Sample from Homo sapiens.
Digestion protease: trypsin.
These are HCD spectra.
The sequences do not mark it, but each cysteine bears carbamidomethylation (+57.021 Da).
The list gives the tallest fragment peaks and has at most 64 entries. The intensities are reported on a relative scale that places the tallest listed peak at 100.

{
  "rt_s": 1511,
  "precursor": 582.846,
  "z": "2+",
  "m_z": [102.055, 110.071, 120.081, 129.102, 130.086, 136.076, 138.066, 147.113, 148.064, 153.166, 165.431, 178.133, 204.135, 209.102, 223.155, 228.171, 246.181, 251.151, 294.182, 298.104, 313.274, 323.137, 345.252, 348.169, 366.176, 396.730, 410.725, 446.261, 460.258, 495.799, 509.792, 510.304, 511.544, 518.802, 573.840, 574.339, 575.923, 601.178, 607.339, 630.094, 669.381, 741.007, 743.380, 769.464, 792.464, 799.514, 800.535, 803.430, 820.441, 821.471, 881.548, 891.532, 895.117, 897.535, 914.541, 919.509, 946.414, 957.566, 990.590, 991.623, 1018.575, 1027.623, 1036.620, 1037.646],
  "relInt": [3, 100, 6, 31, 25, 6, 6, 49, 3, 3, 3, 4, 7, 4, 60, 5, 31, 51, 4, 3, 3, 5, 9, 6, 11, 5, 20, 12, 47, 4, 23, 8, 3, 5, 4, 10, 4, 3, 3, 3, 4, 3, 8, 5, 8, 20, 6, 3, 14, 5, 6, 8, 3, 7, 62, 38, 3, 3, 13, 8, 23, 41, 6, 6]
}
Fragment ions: imm. H (110.071); y1-18 (129.102); y1-17 (130.086); y1 (147.113); a2 (223.155); y2-18 (228.171); y2 (246.181); b2 (251.151); y3 (345.252); b3-18 (348.169); b3 (366.176); b7^2+ (410.725); b8^2+ (460.258); b9^2+ (509.792); precursor-18^2+ (573.840); y7 (799.514); b7 (820.441); y8 (914.541); b8 (919.509); a9 (990.590); b9 (1018.575); y9 (1027.623)
Ranked matches:
1. HLDGRQIVVK (prob. 99%)
Elemental formula: C51H89N17O14 | Explained intensity: 77% | Backbone bonds with an ion: 6 of 9 | From protein: DnaJ homolog subfamily A member 2 (DNAJA2, O60884) | Position in protein: 288-297 | Species: Homo sapiens | Neutral mass: 1163.677 Da | Order not shown by the fragments: G4-I7